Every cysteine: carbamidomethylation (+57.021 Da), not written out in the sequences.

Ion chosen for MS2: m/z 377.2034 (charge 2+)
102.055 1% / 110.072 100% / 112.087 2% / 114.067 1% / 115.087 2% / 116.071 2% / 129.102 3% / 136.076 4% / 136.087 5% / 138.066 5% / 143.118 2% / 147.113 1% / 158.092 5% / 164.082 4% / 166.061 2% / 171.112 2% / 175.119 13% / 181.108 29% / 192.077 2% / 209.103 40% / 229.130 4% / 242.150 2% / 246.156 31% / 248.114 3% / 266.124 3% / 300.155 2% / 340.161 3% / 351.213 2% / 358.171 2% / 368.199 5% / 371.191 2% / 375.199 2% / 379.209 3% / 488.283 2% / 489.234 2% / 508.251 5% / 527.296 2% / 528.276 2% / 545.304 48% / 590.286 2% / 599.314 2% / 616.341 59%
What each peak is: 175.119 (y1 +R), 246.156 (y2 +A), 375.199 (y3 +E), 488.283 (y4 +I), 545.304 (y5 +G), 616.341 (y6 +A), 209.103 (b2 +HA), 266.124 (b3 +G), 379.209 (b4 +I), 508.251 (b5 +E), 158.092 (y1-NH3), 229.130 (y2-NH3), 358.171 (y3-NH3), 527.296 (y5-H2O), 528.276 (y5-NH3), 599.314 (y6-NH3), 248.114 (b3-H2O), 181.108 (a2), 351.213 (a4), 368.199 (parent-H2O^2), 143.118 (internal-GI-CO), 171.112 (internal-GI), 242.150 (internal-AGI), 300.155 (internal-GIE), 371.191 (internal-AGIE), 102.055 (immonium E), 110.072 (immonium H), 112.087 (immonium R-NH3)
Top hit: HAGIEAR [high]
Modifications: none
Theoretical neutral mass: 752.3929 Da
Intensity explained: 91%
Backbone bonds with an ion: 6 of 6
Organism: Burkholderia thailandensis
Order not fixed by the main ion series: none

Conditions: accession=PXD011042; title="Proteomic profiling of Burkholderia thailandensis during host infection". The study covers Homo sapiens and Burkholderia thailandensis. The sample: extract: total lysate (input); fraction: gel band 9. Digestion enzyme: trypsin. Acquisition was done on Q Exactive.